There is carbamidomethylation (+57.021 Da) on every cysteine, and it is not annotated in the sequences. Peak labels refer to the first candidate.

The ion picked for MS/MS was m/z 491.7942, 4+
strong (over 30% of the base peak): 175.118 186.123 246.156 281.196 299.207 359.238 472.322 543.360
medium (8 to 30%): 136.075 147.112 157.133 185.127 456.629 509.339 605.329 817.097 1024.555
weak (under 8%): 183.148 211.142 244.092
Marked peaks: {"y1": 175.118, "y2": 246.156, "y3": 359.238, "y4": 472.322, "y5": 543.360, "b2": 186.123, "b3": 299.207, "b5": 509.339, "b11++": 605.329, "b3-H2O": 281.196, "int. AL-CO": 157.133, "int. LP-CO": 183.148, "int. AL": 185.127, "int. LP": 211.142}
Proposed peptide: GKLPIVNKEDDLVALIAR
Est. probability: 99%
Alternative assignments: none in contention
Calculated monoisotopic mass: 1963.1466 Da | Intensity explained: 89% | Cleavages seen: 9 of 17 | From protein: Inosine-5'-monophosphate dehydrogenase (TRIADDRAFT_50297, B3RXY8) | Protein positions: 206-223

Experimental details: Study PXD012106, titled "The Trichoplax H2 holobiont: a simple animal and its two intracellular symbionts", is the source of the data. The sample was obtained from Trichoplax sp. H2. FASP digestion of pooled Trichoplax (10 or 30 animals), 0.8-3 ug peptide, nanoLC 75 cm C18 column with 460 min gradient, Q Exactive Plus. Conditions of this sample: material: whole animals. enzyme=trypsin. Acquired with HCD fragmentation.